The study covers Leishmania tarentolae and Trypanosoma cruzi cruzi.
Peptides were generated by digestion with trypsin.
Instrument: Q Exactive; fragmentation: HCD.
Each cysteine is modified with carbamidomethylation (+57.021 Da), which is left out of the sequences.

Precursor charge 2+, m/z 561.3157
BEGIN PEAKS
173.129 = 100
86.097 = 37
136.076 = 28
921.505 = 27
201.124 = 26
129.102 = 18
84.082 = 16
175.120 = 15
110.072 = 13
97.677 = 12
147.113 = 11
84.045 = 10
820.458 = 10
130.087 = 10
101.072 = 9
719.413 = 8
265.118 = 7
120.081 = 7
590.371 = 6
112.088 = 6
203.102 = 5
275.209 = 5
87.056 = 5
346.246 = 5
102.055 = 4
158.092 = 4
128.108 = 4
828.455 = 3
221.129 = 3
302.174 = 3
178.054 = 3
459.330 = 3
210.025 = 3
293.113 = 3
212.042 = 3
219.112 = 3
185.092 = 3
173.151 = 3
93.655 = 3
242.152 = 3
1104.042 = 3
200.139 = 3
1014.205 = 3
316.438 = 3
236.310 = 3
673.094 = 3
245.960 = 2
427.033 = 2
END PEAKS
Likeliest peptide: SITTEMLAKK
Reliability: near certain
Modified residues: none; Elemental formula: C48H88N12O16S; Bond coverage: 8 of 9
Marked peaks:
147.113 → y1
275.209 → y2
346.246 → y3
459.330 → y4
590.371 → y5
719.413 → y6
820.458 → y7
921.505 → y8
201.124 → b2
302.174 → b3
129.102 → y1-H2O
130.087 → y1-NH3
173.129 → a2
185.092 → int. TT-H2O
200.139 → int. AK
203.102 → int. TT
84.045 → immonium E-H2O
84.082 → immonium K-NH3
86.097 → immonium L/I
102.055 → immonium E